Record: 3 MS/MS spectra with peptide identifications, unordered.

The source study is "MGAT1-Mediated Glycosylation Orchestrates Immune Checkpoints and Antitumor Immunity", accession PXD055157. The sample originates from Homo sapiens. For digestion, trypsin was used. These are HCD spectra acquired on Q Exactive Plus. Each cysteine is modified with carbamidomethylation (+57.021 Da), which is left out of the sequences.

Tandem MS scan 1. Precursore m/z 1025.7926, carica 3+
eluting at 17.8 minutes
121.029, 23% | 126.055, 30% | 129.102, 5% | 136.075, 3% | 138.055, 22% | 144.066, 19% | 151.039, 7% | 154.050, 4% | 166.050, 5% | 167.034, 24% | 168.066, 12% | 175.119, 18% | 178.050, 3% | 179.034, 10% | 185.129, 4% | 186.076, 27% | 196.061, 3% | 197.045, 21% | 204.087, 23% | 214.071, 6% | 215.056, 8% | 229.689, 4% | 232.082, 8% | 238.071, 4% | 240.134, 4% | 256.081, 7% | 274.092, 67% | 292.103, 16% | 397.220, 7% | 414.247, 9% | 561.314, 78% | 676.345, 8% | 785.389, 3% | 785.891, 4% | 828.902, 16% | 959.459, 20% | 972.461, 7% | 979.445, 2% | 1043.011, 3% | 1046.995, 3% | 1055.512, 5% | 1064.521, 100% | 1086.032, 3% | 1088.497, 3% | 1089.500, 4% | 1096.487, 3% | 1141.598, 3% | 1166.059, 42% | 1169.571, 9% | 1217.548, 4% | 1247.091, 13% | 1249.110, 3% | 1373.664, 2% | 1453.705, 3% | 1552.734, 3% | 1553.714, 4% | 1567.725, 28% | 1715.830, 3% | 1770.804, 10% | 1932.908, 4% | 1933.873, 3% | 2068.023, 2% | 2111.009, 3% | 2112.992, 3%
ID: LAGTESPVREEPGEDFPAAR and O-linked sugar of composition HexNAc1Hex1NeuAc2 (+947.323 Da), position not fixed by the fragments
Confidence: strong, 90%
Not ruled out: -
Observed mass: 3074.356 Da
Ions assigned: oxonium HexNAc fragment (138.055), oxonium HexNAc fragment (144.066), oxonium HexNAc-2H2O (168.066), y1 (175.119), b2 (185.129), oxonium HexNAc-H2O (186.076), oxonium HexNAc (204.087), internal-PAA (240.134), oxonium NeuAc-H2O (274.092), oxonium NeuAc (292.103), y4-NH3 (397.220), y4 (414.247), y5 (561.314), y6 (676.345), y14²⁺ (785.389), y14²⁺ M+1 (785.891), y15²⁺ (828.902), y9 (959.459), y18²⁺ (972.461), Y0²⁺ (1064.521), y10 (1088.497), y10 M+1 (1089.500), Y1²⁺ (1166.059), b11 (1169.571), y11 (1217.548), y14-NH3 (1552.734), b15 (1567.725)

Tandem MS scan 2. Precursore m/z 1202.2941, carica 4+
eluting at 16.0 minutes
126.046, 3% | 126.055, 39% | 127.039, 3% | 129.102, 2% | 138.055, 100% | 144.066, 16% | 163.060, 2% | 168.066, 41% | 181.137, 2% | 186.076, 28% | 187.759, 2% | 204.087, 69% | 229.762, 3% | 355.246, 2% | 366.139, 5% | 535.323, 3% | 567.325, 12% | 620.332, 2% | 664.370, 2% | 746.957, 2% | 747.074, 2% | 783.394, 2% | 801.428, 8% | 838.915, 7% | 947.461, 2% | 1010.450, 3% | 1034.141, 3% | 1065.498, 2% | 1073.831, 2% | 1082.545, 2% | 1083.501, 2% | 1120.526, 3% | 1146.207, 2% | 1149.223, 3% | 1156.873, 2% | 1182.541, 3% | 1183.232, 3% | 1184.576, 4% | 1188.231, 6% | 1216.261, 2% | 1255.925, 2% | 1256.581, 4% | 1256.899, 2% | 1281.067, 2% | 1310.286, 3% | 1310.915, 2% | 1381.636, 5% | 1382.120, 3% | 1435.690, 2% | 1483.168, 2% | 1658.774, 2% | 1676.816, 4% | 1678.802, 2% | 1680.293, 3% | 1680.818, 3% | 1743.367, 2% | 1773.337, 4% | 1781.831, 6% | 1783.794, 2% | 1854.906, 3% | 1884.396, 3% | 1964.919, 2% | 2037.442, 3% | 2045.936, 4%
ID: VVRPDSELGERPPEDNQSFQYDHEAFLGK, glycosylated (about 1445 Da of glycan, composition uncertain), taking the precursor as the M+2 isotope peak
Confidence: strong, 90%
Not ruled out: -
Observed mass: 4805.147 Da
Ions assigned: y1-H2O (129.102), oxonium HexNAc fragment (138.055), oxonium HexNAc fragment (144.066), oxonium HexNAc-2H2O (168.066), b2-H2O (181.137), oxonium HexNAc-H2O (186.076), oxonium HexNAc (204.087), b3 (355.246), oxonium HexHexNAc (366.139), y5 (535.323), b5 (567.325), y6 (664.370), b7 (783.394), y7 (801.428), b15²⁺ (838.915), b10 (1082.545), Y0³⁺ (1120.526), Y1³⁺ (1188.231), Y2³⁺ (1255.925), b15 (1676.816), Y0²⁺ (1680.293), Y1²⁺ (1781.831)

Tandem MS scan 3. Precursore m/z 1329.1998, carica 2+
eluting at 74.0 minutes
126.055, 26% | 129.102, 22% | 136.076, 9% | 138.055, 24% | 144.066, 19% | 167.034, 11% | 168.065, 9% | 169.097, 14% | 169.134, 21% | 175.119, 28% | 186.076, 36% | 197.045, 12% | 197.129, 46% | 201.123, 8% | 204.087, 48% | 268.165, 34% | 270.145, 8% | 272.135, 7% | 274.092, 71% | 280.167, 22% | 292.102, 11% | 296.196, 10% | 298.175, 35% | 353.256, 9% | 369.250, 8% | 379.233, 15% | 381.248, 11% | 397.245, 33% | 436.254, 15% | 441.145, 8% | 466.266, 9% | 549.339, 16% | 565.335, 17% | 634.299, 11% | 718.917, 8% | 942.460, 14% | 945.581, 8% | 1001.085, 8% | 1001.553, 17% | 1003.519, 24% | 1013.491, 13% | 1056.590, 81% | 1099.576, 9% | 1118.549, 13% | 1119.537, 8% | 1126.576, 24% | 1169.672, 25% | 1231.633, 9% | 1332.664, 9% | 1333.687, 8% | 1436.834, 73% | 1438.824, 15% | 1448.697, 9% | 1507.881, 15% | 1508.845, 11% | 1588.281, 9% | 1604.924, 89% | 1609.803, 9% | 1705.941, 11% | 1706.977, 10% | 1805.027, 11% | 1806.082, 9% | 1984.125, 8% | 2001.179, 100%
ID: VPVT(O-HexNAc1Hex1NeuAc1)PAPAVIPILVIACDR
Confidence: strong, 90%
Not ruled out: -
Formula: C117H197N25O42S
Mass error: +3.1 ppm
Share of listed intensity explained: 67%
Protein match: Alpha-1,3-mannosyl-glycoprotein 2-beta-N-acetylglucosaminyltransferase (MGAT1, P26572)
Protein's organism: Homo sapiens
Observed mass: 2656.385 Da
Order not fixed by the main ion series: V1-P2, P7-V9, P11-V14, I15-D18
Ions assigned: oxonium HexNAc fragment (138.055), oxonium HexNAc fragment (144.066), oxonium HexNAc-2H2O (168.065), internal-PA (169.097), a2 (169.134), y1 (175.119), oxonium HexNAc-H2O (186.076), b2 (197.129), internal-VT (201.123), oxonium HexNAc (204.087), internal-PAV (268.165), internal-TPA (270.145), y2-H2O (272.135), oxonium NeuAc-H2O (274.092), internal-PVT-H2O (280.167), oxonium NeuAc (292.102), b3 (296.196), internal-PVT (298.175), a4 (369.250), b4-H2O (379.233), internal-PAVI (381.248), b4 (397.245), internal-PAPAV (436.254), internal-PVTPA (466.266), internal-PAPAVI (549.339), b6 (565.335), y5 (634.299), y13²⁺ (718.917), b10 (945.581), Y0²⁺ (1001.085), y9 (1056.590), y10 (1169.672), y13 (1436.834), y14 (1507.881), y15 (1604.924), y17 (1805.027)